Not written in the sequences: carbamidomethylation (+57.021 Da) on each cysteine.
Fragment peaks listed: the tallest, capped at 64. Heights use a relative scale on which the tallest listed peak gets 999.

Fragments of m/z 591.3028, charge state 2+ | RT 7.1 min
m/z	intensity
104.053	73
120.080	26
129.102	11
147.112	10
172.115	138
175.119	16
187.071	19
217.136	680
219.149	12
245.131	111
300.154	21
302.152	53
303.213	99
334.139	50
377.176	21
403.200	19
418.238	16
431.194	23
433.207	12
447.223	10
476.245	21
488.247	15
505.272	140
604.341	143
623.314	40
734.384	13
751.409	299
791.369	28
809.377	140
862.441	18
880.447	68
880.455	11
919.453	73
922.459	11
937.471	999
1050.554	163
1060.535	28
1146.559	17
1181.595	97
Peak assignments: {"104.053": "imm. M", "120.080": "imm. F", "129.102": "y1-H2O", "147.112": "y1", "187.071": "internal GE", "217.136": "a2", "245.131": "b2", "300.154": "internal IGE", "302.152": "b3", "303.213": "y2", "334.139": "internal GEF", "403.200": "a4", "418.238": "y3", "431.194": "b4", "433.207": "internal GEFV", "447.223": "internal IGEF", "488.247": "y4-NH3", "505.272": "y4", "604.341": "y5", "734.384": "y6-NH3", "751.409": "y6", "862.441": "y7-H2O", "880.455": "y7", "919.453": "y8-H2O", "937.471": "y8", "1050.554": "y9", "1181.595": "parent"}
Top candidate: MIGEFVSDRK
Confidence: secure, 99%
PTMs: none
Calculated mass: 1180.5910 Da
Matched intensity: 86%
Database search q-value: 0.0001
Measured neutral mass: 1180.591 Da

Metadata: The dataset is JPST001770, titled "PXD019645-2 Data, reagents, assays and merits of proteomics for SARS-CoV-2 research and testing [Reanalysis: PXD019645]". The protease here was trypsin. The instrument in this experiment was Orbitrap Fusion Lumos.